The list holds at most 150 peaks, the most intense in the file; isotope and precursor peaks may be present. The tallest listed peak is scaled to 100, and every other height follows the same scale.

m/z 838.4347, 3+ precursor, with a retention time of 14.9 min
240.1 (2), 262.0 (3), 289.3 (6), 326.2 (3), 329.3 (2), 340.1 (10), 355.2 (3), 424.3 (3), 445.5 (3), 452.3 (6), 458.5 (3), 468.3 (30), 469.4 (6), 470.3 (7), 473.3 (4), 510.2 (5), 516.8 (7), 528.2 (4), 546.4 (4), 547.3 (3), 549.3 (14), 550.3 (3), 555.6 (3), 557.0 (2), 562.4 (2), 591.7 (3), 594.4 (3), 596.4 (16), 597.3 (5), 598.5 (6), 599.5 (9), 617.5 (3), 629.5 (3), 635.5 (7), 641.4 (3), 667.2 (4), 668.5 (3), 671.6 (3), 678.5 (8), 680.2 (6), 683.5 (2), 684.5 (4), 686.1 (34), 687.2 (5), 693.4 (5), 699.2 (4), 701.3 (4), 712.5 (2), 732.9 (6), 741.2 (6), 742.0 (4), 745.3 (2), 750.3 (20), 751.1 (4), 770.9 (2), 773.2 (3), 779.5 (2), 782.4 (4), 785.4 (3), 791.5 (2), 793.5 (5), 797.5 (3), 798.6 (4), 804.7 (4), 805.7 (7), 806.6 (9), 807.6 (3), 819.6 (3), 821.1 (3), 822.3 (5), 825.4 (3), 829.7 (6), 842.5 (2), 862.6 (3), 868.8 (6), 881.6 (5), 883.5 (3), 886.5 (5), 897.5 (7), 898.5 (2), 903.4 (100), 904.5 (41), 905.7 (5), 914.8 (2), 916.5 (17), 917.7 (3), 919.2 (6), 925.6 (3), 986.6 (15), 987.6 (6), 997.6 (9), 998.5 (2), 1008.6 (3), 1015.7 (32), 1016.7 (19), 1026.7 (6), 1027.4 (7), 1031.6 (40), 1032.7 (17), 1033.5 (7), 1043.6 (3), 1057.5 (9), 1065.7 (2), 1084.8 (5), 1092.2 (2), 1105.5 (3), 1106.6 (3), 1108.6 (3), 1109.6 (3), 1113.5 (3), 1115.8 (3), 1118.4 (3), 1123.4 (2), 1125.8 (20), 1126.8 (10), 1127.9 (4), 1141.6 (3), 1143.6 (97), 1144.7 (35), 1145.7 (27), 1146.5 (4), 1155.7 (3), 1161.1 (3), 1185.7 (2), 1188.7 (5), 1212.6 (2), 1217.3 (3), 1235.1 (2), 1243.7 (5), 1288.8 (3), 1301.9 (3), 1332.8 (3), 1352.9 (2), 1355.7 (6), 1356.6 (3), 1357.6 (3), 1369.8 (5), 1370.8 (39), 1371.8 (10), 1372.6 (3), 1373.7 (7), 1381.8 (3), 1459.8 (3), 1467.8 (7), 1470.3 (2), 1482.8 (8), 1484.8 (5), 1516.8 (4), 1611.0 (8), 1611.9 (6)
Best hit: ESESLKELVQPEIQPQEFLNR
Reliability: very strong, 99%
Molecular formula: C110H177N29O38; Mass error: +0.5 ppm; Share of listed intensity explained: 47%; Bond coverage: 10 of 20; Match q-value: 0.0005; Order taken from the database: E1-L5, K6-L8, P11-E12, P15-Q16, F18-L19, N20-R21
Interpreted peaks: 289.3 [y2+], 340.1 [y5++], 546.4 [b5+], 549.3 [y4+], 550.3 [y4+ isotope], 678.5 [y5+], 686.1 [y11++], 750.3 [y12++], 903.4 [y7+], 904.5 [y7+ isotope], 916.5 [b8+], 917.7 [b8+ isotope], 997.6 [b9-H2O+], 998.5 [b9-H2O+ isotope], 1015.7 [b9+], 1016.7 [b9+ isotope], 1031.6 [y8+], 1032.7 [y8+ isotope], 1143.6 [b10+], 1369.8 [b12+], 1370.8 [y11+], 1371.8 [y11+ isotope], 1482.8 [b13+], 1611.0 [b14+], 1611.9 [b14+ isotope]

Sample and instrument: The sample was sourced from Rattus norvegicus. The study looks for proteins that associate with the RNA-binding protein RNG140 (caprin2), which is involved in translational regulation. CHO cells stably expressing GFP or RNG140-GFP were immunoprecipitated with anti-GFP, and the co-precipitated proteins were identified by mass spectrometry. Recorded for this sample: strain: CHO; material: cells; genotype: stable expression of RNG140-GFP; treatment: anti-GFP immunoprecipitation; extract: immunoprecipitate, in-gel trypsin digest. The peptides come from proteins digested with trypsin. The mass spectrometer was LTQ Orbitrap Elite. Low-resolution MS/MS; allow 0.5 m/z on fragment masses.